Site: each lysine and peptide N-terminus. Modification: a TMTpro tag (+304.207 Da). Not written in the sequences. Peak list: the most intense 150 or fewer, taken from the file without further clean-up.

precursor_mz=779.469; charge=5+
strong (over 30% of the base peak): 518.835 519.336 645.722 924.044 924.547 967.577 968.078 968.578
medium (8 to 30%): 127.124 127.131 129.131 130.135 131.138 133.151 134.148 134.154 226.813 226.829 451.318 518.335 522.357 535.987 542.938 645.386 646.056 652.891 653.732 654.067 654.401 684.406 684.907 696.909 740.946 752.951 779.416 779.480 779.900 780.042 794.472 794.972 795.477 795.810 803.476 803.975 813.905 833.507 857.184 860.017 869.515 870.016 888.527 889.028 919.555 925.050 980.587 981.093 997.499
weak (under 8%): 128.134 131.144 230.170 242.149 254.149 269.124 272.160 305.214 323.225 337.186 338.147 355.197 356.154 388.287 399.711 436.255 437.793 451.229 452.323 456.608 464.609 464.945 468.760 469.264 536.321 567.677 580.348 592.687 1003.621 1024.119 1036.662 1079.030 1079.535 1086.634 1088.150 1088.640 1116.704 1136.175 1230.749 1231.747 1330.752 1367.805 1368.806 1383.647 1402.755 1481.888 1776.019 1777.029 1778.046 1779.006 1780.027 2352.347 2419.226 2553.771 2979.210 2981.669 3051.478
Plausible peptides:
  ADIKPGNSLTLGAIPVGTVIHNIELRPGK 0.99
Modified residues: only the fixed ones
Calculated mass: 3892.3084 Da
Bonds covered: 16 of 28
Taxon: Bdellovibrio bacteriovorus
What each peak is: 518.84 b4++, 967.58 y15++, 968.08 y15++ isotope, 924.04 b13++, 924.55 b13++ isotope, 968.58 y15++ 2nd isotope, 519.34 b4++ isotope, 645.72 y15+++ isotope, 888.53 b12++, 803.48 b10++, 645.39 y15+++, 889.03 b12++ isotope, 740.95 y10++, 684.41 y9++, 752.95 b9++, 803.98 b10++ isotope, 869.52 y13++, 870.02 y13++ isotope, 451.32 y1, 980.59 b14++, 794.97 b10-H2O++ isotope, 794.47 b10-H2O++, 981.09 b14++ isotope, 795.48 b10-H2O++ 2nd isotope, 860.02 b11++, 646.06 y15+++ 2nd isotope, 684.91 y9++ isotope, 127.13 tag reporter, 127.12 tag reporter, 925.05 b13++ 2nd isotope, 652.89 b7++, 131.14 tag reporter, 133.15 tag reporter, 134.15 tag reporter, 129.13 tag reporter, 134.15 tag reporter, 130.14 tag reporter, 128.13 tag reporter, 1367.81 y9, 131.14 tag reporter, 437.79 y5++, 1088.15 y18++, 1036.66 b4, 355.20 PVGT internal, 1368.81 y9 isotope, 1230.75 y8, 452.32 y1 isotope, 1003.62 y6, 456.61 y9+++, 305.21 tag ion, 1024.12 y16++, 356.15 PGNS internal, 1116.70 y7, 254.15 PVG internal, 269.12 PGN internal, 1136.18 y19-NH3++, 272.16 TLG internal, 1231.75 y8 isotope, 242.15 LGA internal

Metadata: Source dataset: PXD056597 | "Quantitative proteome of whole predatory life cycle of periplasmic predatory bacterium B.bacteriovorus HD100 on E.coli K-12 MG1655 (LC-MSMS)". The specimen is from Bdellovibrio bacteriovorus HD100. Experimental condition: strain: HD100 and K-12 MG1655; material: cell pellet; genotype: wild type; medium: Ca/HEPES buffer. The proteins had been digested by trypsin. Which instrument? Orbitrap Fusion Lumos.